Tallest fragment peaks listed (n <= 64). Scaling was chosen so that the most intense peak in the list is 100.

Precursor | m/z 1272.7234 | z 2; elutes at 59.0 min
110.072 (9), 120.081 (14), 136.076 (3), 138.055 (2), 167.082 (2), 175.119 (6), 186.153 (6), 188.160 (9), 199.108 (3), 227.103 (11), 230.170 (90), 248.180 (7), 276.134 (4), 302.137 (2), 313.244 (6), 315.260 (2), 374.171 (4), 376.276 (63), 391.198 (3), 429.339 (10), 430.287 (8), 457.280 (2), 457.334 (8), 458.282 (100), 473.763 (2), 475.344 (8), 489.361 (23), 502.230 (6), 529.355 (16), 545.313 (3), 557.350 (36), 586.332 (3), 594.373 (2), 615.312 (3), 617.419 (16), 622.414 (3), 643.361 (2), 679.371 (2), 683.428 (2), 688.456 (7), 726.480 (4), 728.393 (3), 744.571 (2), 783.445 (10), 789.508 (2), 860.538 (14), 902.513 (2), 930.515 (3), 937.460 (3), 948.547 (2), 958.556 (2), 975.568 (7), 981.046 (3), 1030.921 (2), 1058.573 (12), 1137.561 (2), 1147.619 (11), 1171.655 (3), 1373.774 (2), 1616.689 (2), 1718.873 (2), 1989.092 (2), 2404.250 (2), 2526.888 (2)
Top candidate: (+229.16)-K(+100.02)VPEFQLLIGDDATAQLK(+229.16) (confidence 90%)
Precursor mass error: +2.7 ppm
Intensity explained: 78%
Cleavages seen: 14 of 17
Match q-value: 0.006
From protein: Mannose-6-phosphate isomerase (Mpi, Q924M7)
Position in protein: 163-180
Taxon: Mus musculus
Observed mass: 2543.432 Da
Peak identities:
120.08 immonium F
199.11 int(PE-CO)
227.10 int(PE)
230.17 whole tag
276.13 int(FQ)
374.17 int(PEF)
376.28 y1+
430.29 a1+
458.28 b1+
489.36 y2+
502.23 int(PEFQ)
529.36 a2+
557.35 b2+
615.31 int(PEFQL)
617.42 y3+
688.46 y4+
783.45 b4+
789.51 y5+
860.54 y6+
902.51 a5+
930.52 b5+
975.57 y7+
1058.57 b6+
1147.62 y9+
1171.66 b7+
1373.77 y11+

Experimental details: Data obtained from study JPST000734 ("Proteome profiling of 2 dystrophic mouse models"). The sample was taken from Mus musculus. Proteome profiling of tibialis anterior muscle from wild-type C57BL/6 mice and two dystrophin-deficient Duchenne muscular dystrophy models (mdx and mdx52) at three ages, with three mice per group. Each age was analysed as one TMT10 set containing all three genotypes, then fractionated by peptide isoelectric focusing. Experimental condition: strain: C57BL/6 background; material: tibialis anterior muscle; health: mixed: healthy and Duchenne muscular dystrophy models; multiplexed genotypes: wild type, mdx, mdx52 (3 mice each); fraction: IEF fraction 11. Digestion protease: trypsin. MS2 spectra: HCD, acquired on Q Exactive.